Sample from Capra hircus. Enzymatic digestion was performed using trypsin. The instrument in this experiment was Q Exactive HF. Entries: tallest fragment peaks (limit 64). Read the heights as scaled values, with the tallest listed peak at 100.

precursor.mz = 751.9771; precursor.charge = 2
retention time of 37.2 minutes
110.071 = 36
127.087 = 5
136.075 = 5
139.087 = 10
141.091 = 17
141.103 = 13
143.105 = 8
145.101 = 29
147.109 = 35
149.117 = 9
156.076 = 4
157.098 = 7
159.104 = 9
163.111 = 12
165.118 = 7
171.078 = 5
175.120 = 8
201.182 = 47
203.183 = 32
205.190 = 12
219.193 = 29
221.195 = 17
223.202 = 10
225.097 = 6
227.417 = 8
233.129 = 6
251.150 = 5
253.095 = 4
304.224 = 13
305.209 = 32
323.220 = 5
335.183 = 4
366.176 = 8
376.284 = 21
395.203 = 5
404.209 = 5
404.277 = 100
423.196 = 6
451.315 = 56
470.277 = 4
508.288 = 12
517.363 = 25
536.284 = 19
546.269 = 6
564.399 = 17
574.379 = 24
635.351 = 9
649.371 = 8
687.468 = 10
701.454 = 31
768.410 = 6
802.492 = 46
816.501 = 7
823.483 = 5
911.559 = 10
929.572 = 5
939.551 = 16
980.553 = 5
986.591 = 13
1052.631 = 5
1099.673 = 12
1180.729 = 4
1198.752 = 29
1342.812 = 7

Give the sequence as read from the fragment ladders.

With a charge of 2+, the precursor at m/z 751.9771 amounts to 1501.940 Da as a neutral molecule.

With water plus a proton (19.018) as the starting point, the y ladder from the C-terminus reads:
y1 451.315: +432.297 = K(+304.21)
y2 564.399: +113.084 = L/I
y3 701.454: +137.055 = H
y5 929.572: +228.118 = a gap (could be D + L/I, or E + V, in either order)
y6 986.591: +57.019 = G
y7 1099.673: +113.082 = L/I
Beyond the last y ion, up to the whole peptide (MH+): 403.27 = V with the terminal +304.21

With a proton (1.007) as the starting point, the b ladder from the N-terminus reads:
b1 404.277: +403.270 = V with the terminal +304.21
b2 517.363: +113.086 = L/I
b3 574.379: +57.016 = G
b4 687.468: +113.089 = L/I
b5 802.492: +115.024 = D
b6 939.551: +137.059 = H
b7 1052.631: +113.080 = L/I
The last b ion falls 432.31 short of MH+ minus water, which corresponds to K(+304.21)

The peptide comes out as (itraq8)-VIGIDHIK(itraq8), calculated mass 1501.944 Da. The mass differences alone cannot distinguish L from I.

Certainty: very high, 99%
Assigned peaks: imm. H = 110.071, internal-HI = 251.150, cleaved tag = 305.209, internal-IDH = 366.176, a1 = 376.284, b1 = 404.277, internal-GIDH = 423.196, y1 = 451.315, b6 2+ = 470.277, b2 = 517.363, y2 = 564.399, b3 = 574.379, b4 = 687.468, y3 = 701.454, b5 = 802.492, y5-H2O = 911.559, y5 = 929.572, b6 = 939.551, y6 = 986.591, b7 = 1052.631, y7 = 1099.673